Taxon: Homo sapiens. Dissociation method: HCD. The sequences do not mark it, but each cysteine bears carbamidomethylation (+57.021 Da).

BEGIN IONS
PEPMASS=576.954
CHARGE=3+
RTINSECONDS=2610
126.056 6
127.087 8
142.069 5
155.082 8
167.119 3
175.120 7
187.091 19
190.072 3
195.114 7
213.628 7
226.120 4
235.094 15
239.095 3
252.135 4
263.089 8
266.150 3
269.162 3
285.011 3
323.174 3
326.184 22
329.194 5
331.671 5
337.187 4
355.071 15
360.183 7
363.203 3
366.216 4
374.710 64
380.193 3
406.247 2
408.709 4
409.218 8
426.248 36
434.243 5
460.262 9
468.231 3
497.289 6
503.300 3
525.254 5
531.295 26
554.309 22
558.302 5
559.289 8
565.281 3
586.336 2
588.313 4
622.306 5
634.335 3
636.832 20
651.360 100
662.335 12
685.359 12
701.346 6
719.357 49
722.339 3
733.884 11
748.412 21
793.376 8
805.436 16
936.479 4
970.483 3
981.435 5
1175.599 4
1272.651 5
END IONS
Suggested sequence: MMPPPPAAMGPPGAPPGR
Estimated probability: 99%
Mods: none; Matched intensity: 73%; Bonds covered: 14 of 17; Organism: Homo sapiens; Order taken from the database: P6-A7, P16-G17
Labelled peaks:
internal-GP-CO 127.09
internal-GP 155.08
internal-PP-CO 167.12
y1+ 175.12
internal-PP 195.11
y4++ 213.63
internal-PGA 226.12
a2+ 235.09
internal-GPP 252.14
b2+ 263.09
internal-PPA 266.15
internal-PPGA 323.17
y7++ 326.18
y3+ 329.19
internal-PPAA 337.19
internal-PPPA 363.20
y8++ 374.71
y4-NH3+ 409.22
y4+ 426.25
internal-PPPAA 434.24
internal-PPAAM 468.23
y5+ 497.29
internal-PPAAMG 525.25
internal-PPPPAA 531.30
y6+ 554.31
internal-PPPAAM 565.28
y7-NH3+ 634.34
y14++ 636.83
y7+ 651.36
y15++ 685.36
b7+ 722.34
y16++ 733.88
y8+ 748.41
b8+ 793.38
y9+ 805.44
y10+ 936.48
b10+ 981.44
y13+ 1175.60
y14+ 1272.65